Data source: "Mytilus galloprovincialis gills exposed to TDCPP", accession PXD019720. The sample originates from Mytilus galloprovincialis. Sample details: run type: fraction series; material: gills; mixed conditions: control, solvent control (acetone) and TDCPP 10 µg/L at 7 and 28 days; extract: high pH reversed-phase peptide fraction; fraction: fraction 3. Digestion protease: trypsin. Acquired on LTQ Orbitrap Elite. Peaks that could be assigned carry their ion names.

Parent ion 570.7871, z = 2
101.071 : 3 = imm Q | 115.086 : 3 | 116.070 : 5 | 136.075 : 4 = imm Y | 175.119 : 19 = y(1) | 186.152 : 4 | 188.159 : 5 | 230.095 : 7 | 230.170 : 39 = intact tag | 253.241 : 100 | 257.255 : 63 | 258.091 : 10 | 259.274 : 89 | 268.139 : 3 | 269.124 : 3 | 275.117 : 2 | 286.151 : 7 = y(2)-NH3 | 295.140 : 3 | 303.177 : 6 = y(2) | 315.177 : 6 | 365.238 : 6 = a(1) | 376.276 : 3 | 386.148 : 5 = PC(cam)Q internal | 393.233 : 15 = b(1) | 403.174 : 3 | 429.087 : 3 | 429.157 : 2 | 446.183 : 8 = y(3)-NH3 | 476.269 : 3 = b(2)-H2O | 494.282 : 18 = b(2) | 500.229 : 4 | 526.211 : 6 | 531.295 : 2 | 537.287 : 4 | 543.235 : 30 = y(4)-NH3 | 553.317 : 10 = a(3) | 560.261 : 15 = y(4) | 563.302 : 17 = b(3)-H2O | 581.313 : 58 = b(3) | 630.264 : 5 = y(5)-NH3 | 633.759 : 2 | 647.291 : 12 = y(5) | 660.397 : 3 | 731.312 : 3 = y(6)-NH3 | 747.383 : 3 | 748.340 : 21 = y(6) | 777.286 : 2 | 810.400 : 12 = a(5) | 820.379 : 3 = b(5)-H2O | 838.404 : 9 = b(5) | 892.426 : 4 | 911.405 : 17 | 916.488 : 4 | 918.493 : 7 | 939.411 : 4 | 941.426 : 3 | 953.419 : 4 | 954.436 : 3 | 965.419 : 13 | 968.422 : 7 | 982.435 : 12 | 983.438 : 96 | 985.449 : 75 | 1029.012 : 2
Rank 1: (tmt)-YTSPC(cam)QR
Est. probability: 0.99
Chemical formula: C45[13C]4H78N13[15N]O15S; Precursor error: +0.0 ppm; Explained intensity: 35%; Bonds covered: 5 of 6; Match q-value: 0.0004; Neutral mass: 1139.560 Da; Stretches of unproven order: P4-C5